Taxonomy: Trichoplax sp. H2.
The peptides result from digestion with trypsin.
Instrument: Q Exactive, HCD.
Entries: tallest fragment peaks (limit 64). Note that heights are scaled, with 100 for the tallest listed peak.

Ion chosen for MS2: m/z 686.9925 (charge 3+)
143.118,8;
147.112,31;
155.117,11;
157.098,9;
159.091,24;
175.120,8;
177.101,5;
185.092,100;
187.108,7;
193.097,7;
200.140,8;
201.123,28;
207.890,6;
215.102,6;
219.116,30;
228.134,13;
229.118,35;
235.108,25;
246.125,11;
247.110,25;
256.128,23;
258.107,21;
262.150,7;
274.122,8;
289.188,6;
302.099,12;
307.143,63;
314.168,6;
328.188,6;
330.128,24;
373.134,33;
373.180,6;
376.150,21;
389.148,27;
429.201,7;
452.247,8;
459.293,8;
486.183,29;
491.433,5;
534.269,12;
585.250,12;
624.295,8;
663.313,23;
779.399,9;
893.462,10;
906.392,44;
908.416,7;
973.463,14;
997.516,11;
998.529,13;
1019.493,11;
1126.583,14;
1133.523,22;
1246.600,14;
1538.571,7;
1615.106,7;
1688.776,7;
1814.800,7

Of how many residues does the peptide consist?
Length: 18 residues.

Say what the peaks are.
mz,ion
147.112,y1 +K
307.143,y2 +C[Carbamidomethyl]
534.269,y4 +NI
663.313,y5 +E
906.392,y7 +DQ
1133.523,y9 +NL
1246.600,y10 +L
973.463,y17²⁺
185.092,b2 +[Acetyl]-AA
256.128,b3 +A
486.183,b5 +DD
585.250,b6 +V
157.098,a2
228.134,a3
187.108,DV-CO internal
201.123,VE-CO internal
215.102,DV internal
229.118,VE internal
246.125,IC[Carbamidomethyl]-CO internal
258.107,QE internal
274.122,IC[Carbamidomethyl] internal
302.099,ADD internal
314.168,DVV internal
328.188,VVE internal
330.128,DDV internal
373.134,DQE internal

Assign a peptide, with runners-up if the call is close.
[Acetyl]-AAADDVVELNLDQENIC[Carbamidomethyl]K (confident)

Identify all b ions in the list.
b2, b3, b5 and b6.

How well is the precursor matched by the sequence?
-0.9 ppm, based on a calculated m/z of 686.9931.

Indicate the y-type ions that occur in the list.
y1, y2, y4, y5, y7, y9, y10 and y17.

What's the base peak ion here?
m/z 185.092 is identified as b2, representing the first 2 residues (AA), charge 1+.